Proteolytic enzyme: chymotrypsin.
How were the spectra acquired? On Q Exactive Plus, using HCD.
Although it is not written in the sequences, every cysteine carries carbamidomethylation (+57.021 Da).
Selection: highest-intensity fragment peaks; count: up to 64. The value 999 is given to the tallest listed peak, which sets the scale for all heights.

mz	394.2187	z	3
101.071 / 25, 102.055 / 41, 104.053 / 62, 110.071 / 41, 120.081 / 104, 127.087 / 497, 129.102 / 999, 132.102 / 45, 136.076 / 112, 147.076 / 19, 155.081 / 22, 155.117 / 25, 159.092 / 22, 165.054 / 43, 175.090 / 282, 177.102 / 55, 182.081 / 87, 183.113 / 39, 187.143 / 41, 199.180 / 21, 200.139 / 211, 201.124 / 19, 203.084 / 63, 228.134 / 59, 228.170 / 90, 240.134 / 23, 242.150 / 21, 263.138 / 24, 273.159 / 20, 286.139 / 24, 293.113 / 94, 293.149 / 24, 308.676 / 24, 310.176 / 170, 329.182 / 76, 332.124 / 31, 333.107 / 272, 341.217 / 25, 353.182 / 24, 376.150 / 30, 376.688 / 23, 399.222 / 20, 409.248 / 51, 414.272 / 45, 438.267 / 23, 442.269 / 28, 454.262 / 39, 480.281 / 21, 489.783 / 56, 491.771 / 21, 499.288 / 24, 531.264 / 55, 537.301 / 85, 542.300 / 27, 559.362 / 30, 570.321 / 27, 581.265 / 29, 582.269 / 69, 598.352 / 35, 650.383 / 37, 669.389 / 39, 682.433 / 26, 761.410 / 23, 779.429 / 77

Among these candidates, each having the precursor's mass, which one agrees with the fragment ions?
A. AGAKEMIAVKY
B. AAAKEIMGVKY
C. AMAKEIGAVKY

The peptide is AMAKEIGAVKY (C).

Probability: 99%
Fragment assignments: {"182.081": "y1+", "310.176": "y2+", "409.248": "y3+", "480.281": "y4+", "537.301": "y5+", "650.383": "y6+", "779.429": "y7+", "454.262": "y8++", "489.783": "y9++", "203.084": "b2+", "531.264": "b5+", "293.149": "y2-NH3+", "147.076": "y2-NH3++", "761.410": "y7-H2O+", "491.771": "b10-NH3++", "175.090": "a2+", "228.134": "int GAV", "242.150": "int IGA", "329.182": "int AKE", "341.217": "int IGAV", "442.269": "int AKEI", "102.055": "imm(E)", "104.053": "imm(M)", "136.076": "imm(Y)"}